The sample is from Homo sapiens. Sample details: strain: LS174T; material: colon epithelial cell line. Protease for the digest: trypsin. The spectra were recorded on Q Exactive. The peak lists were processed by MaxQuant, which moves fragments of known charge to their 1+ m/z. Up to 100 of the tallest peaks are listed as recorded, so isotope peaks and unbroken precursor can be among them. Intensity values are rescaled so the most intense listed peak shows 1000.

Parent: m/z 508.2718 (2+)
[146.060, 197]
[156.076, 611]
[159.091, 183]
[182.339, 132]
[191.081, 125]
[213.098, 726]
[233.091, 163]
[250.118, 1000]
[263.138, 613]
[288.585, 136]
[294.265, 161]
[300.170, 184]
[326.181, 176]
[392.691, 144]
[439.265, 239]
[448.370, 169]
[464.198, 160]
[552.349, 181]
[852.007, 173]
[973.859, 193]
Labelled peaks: 156.076 = y1 +H, 213.098 = y2 +G, 326.181 = y3 +I, 439.265 = y4 +L, 552.349 = y5 +L, 250.118 = a2, 300.170 = int WL, 159.091 = immonium W
Peptide call: NYWLLIGH [secure]
Mods: none | Chemical formula: C50H70N12O11 | Precursor mass error: +0.3 ppm | Matched intensity: 58% | Bond coverage: 5 of 7 | Protein match: Serine/threonine-protein kinase/endoribonuclease IRE1 (ERN1, O75460) | Location: 357-364 | Taxon: Homo sapiens | Measured neutral mass: 1014.529 Da | Residues the ladder does not order: N1-W3